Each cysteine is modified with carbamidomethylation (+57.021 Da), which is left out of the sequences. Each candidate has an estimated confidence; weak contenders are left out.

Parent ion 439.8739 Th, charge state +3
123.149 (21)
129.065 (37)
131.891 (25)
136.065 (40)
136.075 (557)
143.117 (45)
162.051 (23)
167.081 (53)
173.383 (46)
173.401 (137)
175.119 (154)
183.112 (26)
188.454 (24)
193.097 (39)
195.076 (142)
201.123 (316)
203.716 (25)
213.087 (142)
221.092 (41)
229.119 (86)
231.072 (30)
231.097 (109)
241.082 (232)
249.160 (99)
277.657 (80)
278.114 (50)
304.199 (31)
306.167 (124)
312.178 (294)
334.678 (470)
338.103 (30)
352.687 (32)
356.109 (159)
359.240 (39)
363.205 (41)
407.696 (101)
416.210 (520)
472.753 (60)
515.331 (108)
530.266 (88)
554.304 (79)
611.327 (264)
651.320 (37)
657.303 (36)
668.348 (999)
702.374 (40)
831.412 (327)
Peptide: EEDLYGGIEHR
Confidence: very strong, 99%
Matched intensity: 80%
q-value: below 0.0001
Species: Ferrimicrobium acidiphilum
Neutral mass: 1316.600 Da
Peptide ends: one end was not made by the enzyme
Fragment matches:
| m/z | ion |
|---|---|
| 175.119 | y1 |
| 312.178 | y2 |
| 554.304 | y4 |
| 277.657 | y4^2 |
| 611.327 | y5 |
| 306.167 | y5^2 |
| 668.348 | y6 |
| 334.678 | y6^2 |
| 831.412 | y7 |
| 416.210 | y7^2 |
| 472.753 | y8^2 |
| 530.266 | y9^2 |
| 651.320 | y6-17 |
| 407.696 | y7-17^2 |
| 241.082 | b2-18 |
| 356.109 | b3-18 |
| 231.097 | a2 |
| 193.097 | YG-28 internal |
| 201.123 | DL-28 internal |
| 221.092 | YG internal |
| 229.119 | DL internal |
| 278.114 | YGG internal |
| 136.075 | Y immonium |

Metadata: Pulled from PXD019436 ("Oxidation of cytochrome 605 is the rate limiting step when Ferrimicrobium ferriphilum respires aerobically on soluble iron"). Sampled organism(s): Ferrimicrobium acidiphilum DSM 19497. The sample: run type: fraction series; strain: DSM 19497; material: cells; fraction: basic reverse phase fraction 02. The proteins underwent trypsin digestion. Data were collected with HCD fragmentation on Orbitrap Fusion.